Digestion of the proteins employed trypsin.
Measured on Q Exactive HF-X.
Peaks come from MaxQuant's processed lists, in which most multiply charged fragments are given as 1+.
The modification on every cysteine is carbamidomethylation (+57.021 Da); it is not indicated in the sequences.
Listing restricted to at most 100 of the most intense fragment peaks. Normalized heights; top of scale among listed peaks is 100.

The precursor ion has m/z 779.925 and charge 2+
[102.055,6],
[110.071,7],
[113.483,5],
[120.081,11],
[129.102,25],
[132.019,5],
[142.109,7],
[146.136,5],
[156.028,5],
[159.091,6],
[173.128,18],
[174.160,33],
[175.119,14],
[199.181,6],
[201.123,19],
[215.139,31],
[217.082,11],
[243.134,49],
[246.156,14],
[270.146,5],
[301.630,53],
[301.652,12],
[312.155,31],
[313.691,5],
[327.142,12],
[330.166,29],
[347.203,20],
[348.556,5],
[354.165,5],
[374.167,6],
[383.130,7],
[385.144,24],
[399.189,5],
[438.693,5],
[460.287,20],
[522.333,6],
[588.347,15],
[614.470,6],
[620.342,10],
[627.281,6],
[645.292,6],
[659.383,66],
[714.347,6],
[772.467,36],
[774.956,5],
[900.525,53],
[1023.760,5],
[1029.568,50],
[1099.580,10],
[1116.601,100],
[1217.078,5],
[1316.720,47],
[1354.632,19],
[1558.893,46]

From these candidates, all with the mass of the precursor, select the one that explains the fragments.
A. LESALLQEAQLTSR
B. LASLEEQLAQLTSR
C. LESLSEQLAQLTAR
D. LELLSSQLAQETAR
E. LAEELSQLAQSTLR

Select C (LESLSEQLAQLTAR). Compare the matched b and y ions: 4 for A, 1 for B, 13 for C, 5 for D and 1 for E.

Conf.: 0.99
Marked peaks: 175.119 [y1], 246.156 [y2], 347.203 [y3], 460.287 [y4], 588.347 [y5], 659.383 [y6], 772.467 [y7], 900.525 [y8], 1029.568 [y9], 1116.601 [y10], 1316.720 [y12], 243.134 [b2], 330.166 [b3], 312.155 [b3-18], 215.139 [a2], 173.128 [int. SL-28], 201.123 [int. SL], 217.082 [int. ES], 102.055 [imm(E)]